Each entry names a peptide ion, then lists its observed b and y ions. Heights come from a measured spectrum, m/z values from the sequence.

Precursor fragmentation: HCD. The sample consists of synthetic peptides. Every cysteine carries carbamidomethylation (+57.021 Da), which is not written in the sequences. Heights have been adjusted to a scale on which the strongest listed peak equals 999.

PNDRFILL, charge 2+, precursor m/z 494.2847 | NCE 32
132.102 220 y1
212.103 60 b2
242.119 50 b4++
245.186 240 y2
315.653 340 b5++
327.130 20 b3
372.195 320 b6++
428.737 80 b7++
483.231 120 b4
630.299 529 b5
661.440 50 y5
743.383 999 b6
776.466 150 y6
856.468 330 b7
890.509 490 y7

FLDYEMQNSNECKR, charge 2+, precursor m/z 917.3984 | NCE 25
376.187 400 b3
668.293 200 b5
729.809 999 y11++
787.322 799 y12++
793.362 200 y6
907.405 599 y7
1035.464 400 y8
1166.504 799 y9
1295.547 400 y10
1573.637 200 y12

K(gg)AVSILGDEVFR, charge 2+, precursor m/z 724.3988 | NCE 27
175.119 60 y1
314.182 340 b2
322.187 40 y2
413.251 649 b3
421.256 40 y3
500.283 110 b4
550.298 100 y4
613.367 240 b5
665.325 30 y5
722.347 460 y6
726.451 220 b6
835.431 579 y7
898.499 40 b8
948.515 270 y8
1035.547 999 y9
1134.615 809 y10
1205.652 180 y11

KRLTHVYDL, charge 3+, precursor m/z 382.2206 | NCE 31
132.102 300 y1
247.129 60 y2
285.203 30 b2
318.701 999 b5++
368.235 440 b6++
398.287 10 b3
449.767 50 b7++
499.335 30 b4
507.280 180 b8++
636.394 480 b5
735.462 80 b6

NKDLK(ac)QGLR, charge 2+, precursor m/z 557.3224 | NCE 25
175.119 70 y1
243.145 190 b2
288.203 20 y2
345.224 100 y3
358.172 160 b3
471.256 80 b4
473.283 150 y4
500.301 270 y8++
641.362 60 b5
643.389 200 y5
756.473 300 y6
769.420 60 b6
871.500 999 y7
939.526 60 b8

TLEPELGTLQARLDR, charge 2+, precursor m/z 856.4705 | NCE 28
175.119 428 y1
571.836 143 y10++
684.883 999 y12++
1537.822 143 b14

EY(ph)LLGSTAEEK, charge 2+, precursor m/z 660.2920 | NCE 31
147.113 70 y1
276.155 90 y2
373.080 320 b2
405.198 50 y3
474.256 10 y9++
476.235 80 y4
486.164 200 b3
577.283 120 y5
599.248 20 b4
664.315 160 y6
721.336 999 y7
834.420 430 y8
947.504 260 y9
1190.534 20 y10

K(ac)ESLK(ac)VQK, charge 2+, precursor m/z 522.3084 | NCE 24
147.113 260 y1
275.171 120 y2
300.155 240 b2
335.692 10 b5++
374.240 120 y3
385.226 10 b6++
387.187 50 b3
437.256 40 y7++
449.256 10 b7++
500.271 90 b4
544.345 210 y4
657.429 130 y5
670.377 90 b5
744.461 490 y6
769.445 130 b6
873.504 999 y7
897.504 170 b7

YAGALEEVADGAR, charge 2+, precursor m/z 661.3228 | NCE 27
175.119 70 y1
235.108 460 b2
246.156 10 y2
292.129 549 b3
303.178 340 y3
363.166 420 b4
418.204 180 y4
476.250 150 b5
480.243 70 y9++
489.242 440 y5
515.762 10 y10++
544.273 40 y11++
579.791 60 y12++
588.310 370 y6
605.293 80 b6
717.353 609 y7
734.336 60 b7
833.404 40 b8
846.395 999 y8
904.441 10 b9
959.479 709 y9
1019.468 10 b10
1030.516 120 y10
1087.538 629 y11
1158.575 100 y12